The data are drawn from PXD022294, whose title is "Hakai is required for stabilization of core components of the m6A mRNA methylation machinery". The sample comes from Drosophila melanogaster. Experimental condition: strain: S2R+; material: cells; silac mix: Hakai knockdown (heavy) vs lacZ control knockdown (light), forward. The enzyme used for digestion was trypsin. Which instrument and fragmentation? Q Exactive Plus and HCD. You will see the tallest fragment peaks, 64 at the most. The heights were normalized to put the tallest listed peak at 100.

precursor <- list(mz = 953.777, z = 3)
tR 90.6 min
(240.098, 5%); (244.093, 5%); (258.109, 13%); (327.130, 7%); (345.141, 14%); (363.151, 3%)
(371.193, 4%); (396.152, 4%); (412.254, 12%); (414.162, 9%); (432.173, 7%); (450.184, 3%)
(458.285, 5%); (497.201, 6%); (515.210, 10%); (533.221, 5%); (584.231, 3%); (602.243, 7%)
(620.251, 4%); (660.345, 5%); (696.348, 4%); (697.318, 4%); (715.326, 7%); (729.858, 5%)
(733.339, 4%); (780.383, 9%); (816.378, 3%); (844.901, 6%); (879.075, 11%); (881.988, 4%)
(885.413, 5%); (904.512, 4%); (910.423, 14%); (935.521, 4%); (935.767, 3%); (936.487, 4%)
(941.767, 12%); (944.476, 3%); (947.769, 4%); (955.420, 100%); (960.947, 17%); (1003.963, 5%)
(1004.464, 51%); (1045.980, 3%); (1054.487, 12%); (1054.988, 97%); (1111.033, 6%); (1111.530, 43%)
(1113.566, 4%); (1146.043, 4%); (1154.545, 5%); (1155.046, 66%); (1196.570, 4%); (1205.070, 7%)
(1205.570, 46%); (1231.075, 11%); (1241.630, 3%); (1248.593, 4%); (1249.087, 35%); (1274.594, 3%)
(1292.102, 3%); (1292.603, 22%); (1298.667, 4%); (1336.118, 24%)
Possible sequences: {"TSSSSTSLTSTMETSEYR[Label:13C(6)15N(4)]ESVADLNR[Label:13C(6)15N(4)]": 0.99}
PTMs: a heavy SILAC label on R18 and a heavy SILAC label on R26; Calculated mass: 2858.2991 Da; Source protein: Nuclear pore complex protein Nup50 (Nup50, Q7K0D8); Residues: 179-204; Protein's organism: Drosophila melanogaster; Measured neutral mass: 2858.309 Da; Order taken from the database: T1-S2, S15-D23, L24-R26
Matched peaks: 412.254 (y3), 729.858 (y12++), 780.383 (y13++), 844.901 (y14++), 910.423 (y15++), 960.947 (y16++), 1004.464 (y17++), 1054.988 (y18++), 1111.530 (y19++), 1155.046 (y20++), 1205.570 (y21++), 1249.087 (y22++), 1292.603 (y23++), 1336.118 (y24++), 363.151 (b4), 450.184 (b5), 1045.980 (y18-H2O++), 1146.043 (y20-H2O++), 1196.570 (y21-H2O++), 258.109 (b3-H2O), 345.141 (b4-H2O), 432.173 (b5-H2O), 533.221 (b6-H2O), 620.251 (b7-H2O), 733.339 (b8-H2O), 947.769 (precursor-H2O+++)